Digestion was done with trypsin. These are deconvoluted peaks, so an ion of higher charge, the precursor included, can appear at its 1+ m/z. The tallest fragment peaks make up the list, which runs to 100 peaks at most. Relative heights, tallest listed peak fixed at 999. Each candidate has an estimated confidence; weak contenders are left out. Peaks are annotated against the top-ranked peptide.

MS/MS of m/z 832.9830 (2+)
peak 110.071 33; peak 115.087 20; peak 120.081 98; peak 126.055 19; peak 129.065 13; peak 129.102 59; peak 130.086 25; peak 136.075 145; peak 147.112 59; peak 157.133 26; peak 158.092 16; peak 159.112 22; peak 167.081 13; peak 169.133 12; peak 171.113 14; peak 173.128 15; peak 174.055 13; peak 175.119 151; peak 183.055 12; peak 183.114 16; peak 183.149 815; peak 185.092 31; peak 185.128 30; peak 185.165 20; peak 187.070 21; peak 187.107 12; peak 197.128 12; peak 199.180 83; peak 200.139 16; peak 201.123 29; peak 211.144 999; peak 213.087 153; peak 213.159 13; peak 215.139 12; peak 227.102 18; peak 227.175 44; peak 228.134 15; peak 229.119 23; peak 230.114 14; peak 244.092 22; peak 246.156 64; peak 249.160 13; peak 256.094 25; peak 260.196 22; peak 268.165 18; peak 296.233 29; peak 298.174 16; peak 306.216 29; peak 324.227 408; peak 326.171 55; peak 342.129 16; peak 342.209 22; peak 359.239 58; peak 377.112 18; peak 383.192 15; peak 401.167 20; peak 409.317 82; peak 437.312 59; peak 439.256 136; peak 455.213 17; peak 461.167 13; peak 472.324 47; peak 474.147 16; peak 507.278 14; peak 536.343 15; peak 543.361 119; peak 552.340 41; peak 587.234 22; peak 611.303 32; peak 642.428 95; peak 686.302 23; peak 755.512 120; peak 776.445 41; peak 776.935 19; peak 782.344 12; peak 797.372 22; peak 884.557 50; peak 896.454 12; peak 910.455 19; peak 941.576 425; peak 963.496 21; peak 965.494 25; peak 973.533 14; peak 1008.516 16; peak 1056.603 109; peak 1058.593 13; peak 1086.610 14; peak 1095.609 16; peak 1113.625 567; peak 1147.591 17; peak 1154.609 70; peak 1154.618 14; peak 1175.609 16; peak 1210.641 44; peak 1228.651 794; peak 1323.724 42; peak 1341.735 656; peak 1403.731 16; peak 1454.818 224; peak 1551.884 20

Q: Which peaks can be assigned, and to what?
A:
157.133: internal AL-CO
158.092: y1-NH3
171.113: internal VA
175.119: y1
183.149: a2
185.128: internal AL
185.165: internal LV-CO
187.070: internal GE
199.180: internal II-CO
201.123: internal IN[+0.9840]-CO
211.144: b2
213.159: internal LV
227.175: internal II
229.119: internal IN[+0.9840]
246.156: y2
296.233: a3
306.216: b3-H2O
324.227: b3
342.209: y3-NH3
359.239: y3
401.167: internal IN[+0.9840]GD
409.317: a4
437.312: b4
439.256: internal PIIN[+0.9840]
472.324: y4
543.361: y5
552.340: b5
611.303: internal PIIN[+0.9840]GD
642.428: y6
755.512: y7
776.445: y15^2+
884.557: y8
910.455: b9
941.576: y9
1056.603: y10
1095.609: y11-H2O
1113.625: y11
1210.641: y12-H2O
1228.651: y12
1323.724: y13-H2O
1341.735: y13
1454.818: y14
1551.884: y15

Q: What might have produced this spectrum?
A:
1. LPIIN[+0.9840]GDGELVALIAR: almost certain, 99%

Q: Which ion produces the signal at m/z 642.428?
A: For m/z 642.428, the assignment is y6: the last 6 residues (VALIAR), charge 1+.

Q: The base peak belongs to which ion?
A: The peak at m/z 211.144 belongs to b2, i.e. the first 2 residues (LP), charge 1+.

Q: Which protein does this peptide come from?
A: Inosine-5'-monophosphate dehydrogenase (LOC118263464, A0A2H1UZU7, Spodoptera frugiperda), residues 203 to 218.